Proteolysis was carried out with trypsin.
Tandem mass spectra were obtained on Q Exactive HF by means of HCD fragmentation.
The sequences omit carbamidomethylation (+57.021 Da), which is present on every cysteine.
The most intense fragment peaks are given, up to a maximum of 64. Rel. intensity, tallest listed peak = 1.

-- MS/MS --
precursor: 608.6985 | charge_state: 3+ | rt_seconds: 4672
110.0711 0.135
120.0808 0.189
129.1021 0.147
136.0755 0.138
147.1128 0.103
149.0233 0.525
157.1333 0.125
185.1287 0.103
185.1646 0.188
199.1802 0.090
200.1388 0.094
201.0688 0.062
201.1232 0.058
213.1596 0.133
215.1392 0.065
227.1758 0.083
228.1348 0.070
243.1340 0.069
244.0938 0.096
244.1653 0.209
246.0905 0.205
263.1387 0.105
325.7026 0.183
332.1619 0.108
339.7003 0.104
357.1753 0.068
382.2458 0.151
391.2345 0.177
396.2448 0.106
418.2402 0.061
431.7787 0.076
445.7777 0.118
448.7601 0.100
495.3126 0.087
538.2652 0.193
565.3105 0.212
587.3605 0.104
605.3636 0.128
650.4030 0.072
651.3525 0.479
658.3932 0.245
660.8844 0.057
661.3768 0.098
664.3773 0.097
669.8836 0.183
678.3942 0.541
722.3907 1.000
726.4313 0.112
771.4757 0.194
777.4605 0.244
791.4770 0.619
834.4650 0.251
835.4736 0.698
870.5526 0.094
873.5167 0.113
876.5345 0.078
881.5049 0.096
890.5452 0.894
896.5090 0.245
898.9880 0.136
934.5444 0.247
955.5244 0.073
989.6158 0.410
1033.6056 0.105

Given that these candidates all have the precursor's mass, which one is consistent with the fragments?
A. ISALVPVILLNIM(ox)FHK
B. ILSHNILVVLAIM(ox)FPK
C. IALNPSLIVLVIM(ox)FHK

The answer is B.

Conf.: very high, 99%
Identified fragments: 110.07 (Imm-H), 120.08 (Imm-F), 129.10 (y1-H2O), 147.11 (y1), 157.13 (int LA-CO), 185.13 (int LA), 185.16 (int LV-CO), 199.18 (a2), 200.14 (int NI-CO), 201.12 (int LS), 213.16 (int LV), 227.18 (b2), 228.13 (int NI), 244.17 (y2), 332.16 (int AIM(ox)), 339.70 (b6(2+)), 391.23 (y3), 396.24 (b7(2+)), 418.24 (y7(2+)), 445.78 (b8(2+)), 495.31 (b9(2+)), 538.27 (y4), 565.31 (b5), 650.40 (a6), 651.35 (y5), 658.39 (y6-CH4SO), 678.39 (b6), 722.39 (y6), 771.48 (y7-CH4SO), 791.48 (b7), 835.47 (y7), 873.52 (b8-NH3), 890.55 (b8), 934.54 (y8), 989.62 (b9), 1033.61 (y9)